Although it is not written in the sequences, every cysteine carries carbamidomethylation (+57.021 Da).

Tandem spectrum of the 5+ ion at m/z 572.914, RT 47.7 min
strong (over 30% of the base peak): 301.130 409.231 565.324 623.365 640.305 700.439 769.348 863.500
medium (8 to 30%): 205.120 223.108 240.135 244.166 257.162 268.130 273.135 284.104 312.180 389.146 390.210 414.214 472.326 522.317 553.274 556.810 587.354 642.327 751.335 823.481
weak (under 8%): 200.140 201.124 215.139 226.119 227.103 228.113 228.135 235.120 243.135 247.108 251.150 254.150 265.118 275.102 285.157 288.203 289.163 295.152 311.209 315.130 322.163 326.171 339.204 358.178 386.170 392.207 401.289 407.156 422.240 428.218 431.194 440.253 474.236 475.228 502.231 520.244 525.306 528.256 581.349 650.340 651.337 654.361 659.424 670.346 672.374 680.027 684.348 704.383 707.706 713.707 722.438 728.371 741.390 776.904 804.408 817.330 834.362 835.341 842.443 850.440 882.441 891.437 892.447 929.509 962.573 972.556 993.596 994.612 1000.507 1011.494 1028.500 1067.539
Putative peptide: YHLNIYSHPELGKFPAGITVTLPHR
Confidence: confident, 99%
Lower-ranked matches: nothing close
Mods: none | Explained intensity: 35% | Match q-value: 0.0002 | Neutral mass: 2859.534 Da | Order not fixed by the main ion series: Y1-H2, I5-Y6, P9-L11, G12-K13, P15-A16, H24-R25
Ions assigned: 205.120 is y3(2+); 226.119 is int. PAG; 273.135 is a2; 295.152 is y2-17; 301.130 is b2; 312.180 is y2; 339.204 is int. PAGI; 392.207 is y3-17; 409.231 is y3; 414.214 is b3; 440.253 is int. PAGIT; 522.317 is y4; 525.306 is int. PELGK; 528.256 is b4; 581.349 is y11(2+); 623.365 is y5; 642.327 is b17(3+); 672.374 is int. PELGKF; 680.027 is b18(3+); 684.348 is b11(2+); 713.707 is b19(3+); 722.438 is y6; 776.904 is b13(2+); 804.408 is b6; 823.481 is y7; 850.440 is b14(2+); 891.437 is b7; 892.447 is b7 M+1; 993.596 is y9; 1000.507 is a8; 1028.500 is b8

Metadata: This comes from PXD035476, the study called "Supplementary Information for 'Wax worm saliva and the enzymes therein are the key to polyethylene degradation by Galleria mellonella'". The biological material was derived from Galleria mellonella. Experimental condition: material: saliva; time: larva; medium: beeswax. Digestion was done with trypsin. For these measurements the instrument was Q Exactive HF.